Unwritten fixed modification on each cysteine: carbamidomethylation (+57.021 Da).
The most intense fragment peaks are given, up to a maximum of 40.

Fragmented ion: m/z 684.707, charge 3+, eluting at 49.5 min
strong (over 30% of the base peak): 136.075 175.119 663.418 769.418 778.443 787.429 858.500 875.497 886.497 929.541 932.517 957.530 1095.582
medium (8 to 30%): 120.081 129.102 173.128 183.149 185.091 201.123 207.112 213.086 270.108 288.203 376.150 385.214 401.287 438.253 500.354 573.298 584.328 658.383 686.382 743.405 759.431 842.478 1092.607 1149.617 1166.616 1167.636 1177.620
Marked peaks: 175.119 = y1 | 288.203 = y2 | 401.287 = y3 | 500.354 = y4 | 663.418 = y5 | 778.443 = y6 | 875.497 = y7 | 438.253 = y7^2+ | 932.517 = y8 | 1095.582 = y9 | 1166.616 = y10 | 573.298 = b5 | 686.382 = b6 | 787.429 = b7 | 886.497 = b8 | 957.530 = b9 | 1177.620 = b11 | 769.418 = b7-H2O | 385.214 = b7-H2O^2+ | 658.383 = a6 | 759.431 = a7 | 858.500 = a8 | 929.541 = a9 | 1149.617 = a11 | 173.128 = internal IS-CO | 185.091 = internal PD-CO | 201.123 = internal IS | 213.086 = internal PD | 270.108 = internal GPD | 376.150 = internal PDY | 136.075 = Y immonium
Interpretation: SERISLTVAYGPDYVLLR (0.99)
Elemental formula: C93H150N24O28
Monoisotopic mass: 2051.1051 Da
Precursor neutral mass: 2051.099 Da

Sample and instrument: The sample: run type: standard. Peptides were fragmented with HCD. No biological sample was used; the peptides were synthesised.